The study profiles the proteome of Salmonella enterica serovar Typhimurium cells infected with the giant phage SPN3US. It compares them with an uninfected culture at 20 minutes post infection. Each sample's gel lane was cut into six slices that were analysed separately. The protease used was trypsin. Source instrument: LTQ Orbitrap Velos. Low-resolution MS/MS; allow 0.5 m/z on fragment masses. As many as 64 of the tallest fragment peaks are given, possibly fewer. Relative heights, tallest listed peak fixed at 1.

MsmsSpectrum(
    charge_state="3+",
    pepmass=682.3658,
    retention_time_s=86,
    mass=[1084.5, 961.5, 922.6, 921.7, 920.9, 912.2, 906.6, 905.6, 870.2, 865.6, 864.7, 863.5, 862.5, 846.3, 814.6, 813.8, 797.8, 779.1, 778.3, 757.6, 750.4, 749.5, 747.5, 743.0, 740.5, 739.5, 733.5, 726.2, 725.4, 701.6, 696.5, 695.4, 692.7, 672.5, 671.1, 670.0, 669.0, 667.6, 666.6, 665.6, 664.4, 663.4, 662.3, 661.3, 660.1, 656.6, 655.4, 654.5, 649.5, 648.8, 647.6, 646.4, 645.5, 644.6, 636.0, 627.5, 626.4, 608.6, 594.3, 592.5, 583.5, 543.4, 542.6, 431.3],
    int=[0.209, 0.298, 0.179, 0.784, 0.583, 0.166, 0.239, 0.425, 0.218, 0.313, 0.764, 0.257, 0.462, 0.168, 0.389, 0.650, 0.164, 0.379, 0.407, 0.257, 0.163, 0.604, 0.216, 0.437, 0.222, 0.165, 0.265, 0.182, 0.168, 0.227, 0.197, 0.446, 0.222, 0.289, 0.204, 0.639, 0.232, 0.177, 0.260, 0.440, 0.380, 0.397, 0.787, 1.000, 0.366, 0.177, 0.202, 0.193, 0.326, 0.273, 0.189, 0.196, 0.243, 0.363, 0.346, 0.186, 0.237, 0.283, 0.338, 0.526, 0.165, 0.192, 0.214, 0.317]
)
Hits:
#1 ENVTSIIGNGVVLSPSALM(ox)K 0.90
Chemical formula: C88H153N23O30S
Theoretical neutral mass: 2044.0874 Da
Precursor error: -5.8 ppm
Explained intensity: 21%
Bonds covered: 5 of 19
Measured neutral mass: 2044.076 Da
Residues the ladder does not order: E1-I6, G8-V11, S14-K20
Identified fragments: b12-H2O++ = 583.5 | b12++ = 592.5 | b6-H2O = 626.4 | b6 = 644.6 | b14++ or y14-H2O++ = 692.7 | y14++ = 701.6 | b7-H2O = 739.5 | b7-NH3 = 740.5 | y7 = 749.5 | y7 isotope = 750.4 | b7 = 757.6 | y8 = 862.5 | y8 isotope = 863.5 | y9 = 961.5 | b11 = 1084.5